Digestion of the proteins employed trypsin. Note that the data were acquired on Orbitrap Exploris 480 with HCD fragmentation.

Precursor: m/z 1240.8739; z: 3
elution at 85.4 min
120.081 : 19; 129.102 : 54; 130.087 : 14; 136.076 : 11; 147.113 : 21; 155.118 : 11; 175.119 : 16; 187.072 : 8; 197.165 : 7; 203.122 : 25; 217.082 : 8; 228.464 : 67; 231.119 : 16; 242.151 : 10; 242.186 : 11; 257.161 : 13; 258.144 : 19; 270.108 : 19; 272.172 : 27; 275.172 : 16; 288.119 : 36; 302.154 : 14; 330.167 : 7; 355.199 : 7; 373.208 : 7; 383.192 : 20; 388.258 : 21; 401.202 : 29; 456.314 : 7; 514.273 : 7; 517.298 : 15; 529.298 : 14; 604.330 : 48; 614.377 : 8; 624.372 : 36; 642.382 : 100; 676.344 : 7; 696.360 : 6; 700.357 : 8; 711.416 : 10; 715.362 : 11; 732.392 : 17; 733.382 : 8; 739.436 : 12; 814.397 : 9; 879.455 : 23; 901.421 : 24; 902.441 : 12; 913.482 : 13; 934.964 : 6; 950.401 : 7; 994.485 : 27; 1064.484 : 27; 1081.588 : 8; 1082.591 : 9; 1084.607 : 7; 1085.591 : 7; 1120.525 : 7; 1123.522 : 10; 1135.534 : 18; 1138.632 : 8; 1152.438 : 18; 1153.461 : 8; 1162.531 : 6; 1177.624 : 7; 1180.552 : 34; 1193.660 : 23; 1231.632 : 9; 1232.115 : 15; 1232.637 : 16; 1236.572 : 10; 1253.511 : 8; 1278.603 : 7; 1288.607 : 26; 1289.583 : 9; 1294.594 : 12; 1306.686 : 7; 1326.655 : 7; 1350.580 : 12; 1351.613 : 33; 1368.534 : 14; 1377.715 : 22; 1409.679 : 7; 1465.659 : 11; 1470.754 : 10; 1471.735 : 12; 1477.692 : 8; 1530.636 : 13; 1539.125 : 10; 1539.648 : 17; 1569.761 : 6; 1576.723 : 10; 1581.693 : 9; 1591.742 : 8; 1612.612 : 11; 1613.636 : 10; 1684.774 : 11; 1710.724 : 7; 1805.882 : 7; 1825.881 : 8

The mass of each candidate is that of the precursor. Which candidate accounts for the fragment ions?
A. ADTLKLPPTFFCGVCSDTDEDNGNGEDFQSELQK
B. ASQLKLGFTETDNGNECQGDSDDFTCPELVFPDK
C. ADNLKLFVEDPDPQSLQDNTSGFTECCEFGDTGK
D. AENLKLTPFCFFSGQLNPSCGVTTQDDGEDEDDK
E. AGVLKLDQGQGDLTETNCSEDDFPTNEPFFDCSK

(A)

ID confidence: high, 90%
Marked peaks:
  120.081 immonium F
  129.102 y1-H2O
  130.087 y1-NH3
  147.113 y1
  187.072 b2
  217.082 internal DT
  242.151 internal LQ
  242.186 internal LK
  257.161 y2-H2O
  258.144 y2-NH3
  270.108 b3-H2O
  275.172 y2
  288.119 b3
  330.167 internal DTL
  373.208 a4
  383.192 b4-H2O
  388.258 y3
  401.202 b4
  517.298 y4
  529.298 b5
  604.330 y5
  624.372 b6-H2O
  642.382 b6
  696.360 b13++
  715.362 y6-NH3
  732.392 y6
  739.436 b7
  879.455 y7
  994.485 y8
  1084.607 b10
  1123.522 y9
  1162.531 y10-H2O
  1180.552 y10
  1294.594 y11
  1351.613 y12
  1465.659 y13